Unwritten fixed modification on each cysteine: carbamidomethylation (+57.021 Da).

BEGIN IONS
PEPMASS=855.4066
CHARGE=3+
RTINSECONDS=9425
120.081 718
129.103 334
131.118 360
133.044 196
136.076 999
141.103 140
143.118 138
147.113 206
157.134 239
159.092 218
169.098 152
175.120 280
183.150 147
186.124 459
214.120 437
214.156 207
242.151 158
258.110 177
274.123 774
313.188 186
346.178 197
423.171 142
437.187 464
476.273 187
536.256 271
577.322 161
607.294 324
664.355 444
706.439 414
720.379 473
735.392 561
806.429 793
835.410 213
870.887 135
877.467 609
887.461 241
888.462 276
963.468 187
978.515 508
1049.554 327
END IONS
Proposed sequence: LCYVALDFEQEM[Oxidation]ATAAASTSLEK [99%]
PTMs: oxidation on M12; Elemental formula: C110H174N26O40S2; Calculated monoisotopic mass: 2563.1822 Da; Precursor error: +6.1 ppm; From protein: Actin, muscle-type A1 (P07836); Organism: Bombyx mori
Labelled peaks: 147.11 y(1), 476.27 y(4), 577.32 y(5), 664.36 y(6), 735.39 y(7), 806.43 y(8), 877.47 y(9), 978.52 y(10), 1049.55 y(11), 274.12 b(2), 437.19 b(3), 536.26 b(4), 607.29 b(5), 720.38 b(6), 835.41 b(7), 129.10 y(1)-H2O, 214.12 AAA internal, 258.11 EQ internal, 423.17 CYV internal, 120.08 imm F, 133.04 imm C(cam), 136.08 imm Y

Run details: This one is from Bombyx mori. Sample details: extract: HILIC glycopeptide enrichment, trypsin in-solution digest. The proteins had been digested by trypsin. The peptide ions were fragmented by HCD; the mass spectrometer was Q Exactive HF.